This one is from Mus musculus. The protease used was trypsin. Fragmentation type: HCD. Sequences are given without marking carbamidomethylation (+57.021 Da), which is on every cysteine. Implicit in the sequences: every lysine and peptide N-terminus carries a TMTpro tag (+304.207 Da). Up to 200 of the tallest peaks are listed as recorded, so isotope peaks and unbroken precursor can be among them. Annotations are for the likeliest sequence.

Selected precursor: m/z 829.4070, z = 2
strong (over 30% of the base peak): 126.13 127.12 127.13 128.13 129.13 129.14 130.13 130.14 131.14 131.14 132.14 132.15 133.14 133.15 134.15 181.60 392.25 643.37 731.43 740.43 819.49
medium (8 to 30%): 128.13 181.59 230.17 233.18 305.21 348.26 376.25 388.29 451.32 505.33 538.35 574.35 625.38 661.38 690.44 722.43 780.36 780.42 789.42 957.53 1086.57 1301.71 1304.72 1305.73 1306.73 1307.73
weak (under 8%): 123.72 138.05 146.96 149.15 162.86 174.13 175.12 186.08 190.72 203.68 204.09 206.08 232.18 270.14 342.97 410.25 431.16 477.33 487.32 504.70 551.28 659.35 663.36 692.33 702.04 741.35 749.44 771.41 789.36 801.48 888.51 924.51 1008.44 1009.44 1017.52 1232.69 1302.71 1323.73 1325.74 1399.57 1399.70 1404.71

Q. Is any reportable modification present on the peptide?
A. Yes. Modification list: phosphorylation on S3 and phosphorylation on S4.

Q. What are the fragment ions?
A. 451.32 y1 +K; 538.35 y2 +S; 625.38 y3 +S; 722.43 y4 +P; 819.49 y5 +P; 410.25 y5 2+; 392.25 b1 +S; 505.33 b2 +L; 801.48 y5-H2O; 888.51 y6-H3PO4; 487.32 b2-H2O; 574.35 b3-H3PO4; 741.35 b4-H3PO4; 477.33 a2; 780.42 parent-H3PO4 2+; 305.21 intact tag; 126.13 reporter; 127.12 reporter; 127.13 reporter; 128.13 reporter; 128.13 reporter; 129.13 reporter; 129.14 reporter; 130.13 reporter; 130.14 reporter; 131.14 reporter; 131.14 reporter; 132.14 reporter; 132.15 reporter; 133.14 reporter; 133.15 reporter; 134.15 reporter

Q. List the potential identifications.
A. SLS[+79.9663]S[+79.9663]PPSSK 99%

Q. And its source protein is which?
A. Nuclear factor 1 B-type (Nfib, P97863), residues 262 to 270 (shared; other genes: 1).

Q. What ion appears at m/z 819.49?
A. The peak at m/z 819.49 is assigned to y5, which represents the last 5 residues (PPSSK), charge 1+.